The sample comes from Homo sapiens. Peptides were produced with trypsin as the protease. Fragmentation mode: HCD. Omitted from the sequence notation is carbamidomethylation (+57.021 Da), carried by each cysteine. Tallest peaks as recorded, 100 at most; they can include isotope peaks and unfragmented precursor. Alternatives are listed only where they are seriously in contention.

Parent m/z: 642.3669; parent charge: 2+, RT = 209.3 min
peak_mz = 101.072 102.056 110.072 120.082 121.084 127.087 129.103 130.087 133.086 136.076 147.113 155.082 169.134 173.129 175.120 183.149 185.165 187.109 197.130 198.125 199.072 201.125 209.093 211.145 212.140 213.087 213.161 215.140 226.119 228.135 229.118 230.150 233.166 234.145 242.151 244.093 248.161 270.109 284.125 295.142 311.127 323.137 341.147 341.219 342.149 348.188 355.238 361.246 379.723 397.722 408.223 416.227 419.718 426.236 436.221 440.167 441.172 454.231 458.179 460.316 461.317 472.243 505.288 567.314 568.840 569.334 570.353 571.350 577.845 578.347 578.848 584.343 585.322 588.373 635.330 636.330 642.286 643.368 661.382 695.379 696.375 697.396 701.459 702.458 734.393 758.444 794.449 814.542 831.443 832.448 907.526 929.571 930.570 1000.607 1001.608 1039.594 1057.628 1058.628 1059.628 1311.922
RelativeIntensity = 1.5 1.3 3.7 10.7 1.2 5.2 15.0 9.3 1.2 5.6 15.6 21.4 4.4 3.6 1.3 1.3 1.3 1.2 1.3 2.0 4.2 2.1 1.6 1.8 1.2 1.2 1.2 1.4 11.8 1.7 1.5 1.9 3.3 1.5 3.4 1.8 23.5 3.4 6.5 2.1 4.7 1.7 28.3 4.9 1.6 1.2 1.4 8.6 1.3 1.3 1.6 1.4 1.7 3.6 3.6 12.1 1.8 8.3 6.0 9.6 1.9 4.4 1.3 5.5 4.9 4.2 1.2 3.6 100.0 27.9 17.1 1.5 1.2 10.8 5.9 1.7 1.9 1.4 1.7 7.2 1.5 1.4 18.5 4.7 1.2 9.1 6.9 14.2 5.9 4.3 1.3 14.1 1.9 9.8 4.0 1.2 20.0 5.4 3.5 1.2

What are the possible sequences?
* (ac)-SPGADLLQVLTK - 0.99

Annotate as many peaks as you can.
147.113 → y1
248.161 → y2
361.246 → y3
460.316 → y4
588.373 → y5
701.459 → y6
814.542 → y7
929.571 → y8
1000.607 → y9
1057.628 → y10
577.845 → y11++
284.125 → b3
129.103 → y1-H2O
130.087 → y1-NH3
230.150 → y2-H2O
571.350 → y5-NH3
568.840 → y11-H2O++
569.334 → y11-NH3++
209.093 → b2-H2O
102.056 → a1
127.087 → int(PG-CO)
155.082 → int(PG)
185.165 → int(VL-CO)
197.130 → int(LT-H2O)
201.125 → int(DL-CO)
213.161 → int(VL)
215.140 → int(LT)
226.119 → int(PGA)
228.135 → int(QV)
229.118 → int(DL)
242.151 → int(LQ)
244.093 → int(GAD)
341.147 → int(PGAD)
341.219 → int(LQV)
454.231 → int(PGADL)
567.314 → int(PGADLL)
101.072 → immonium Q
342.149 → int(PGAD) M+1
461.317 → y4 M+1
578.347 → y11++ M+1
578.848 → y11++ M+2
702.458 → y6 M+1
930.570 → y8 M+1
1001.608 → y9 M+1
1058.628 → y10 M+1
1059.628 → y10 M+2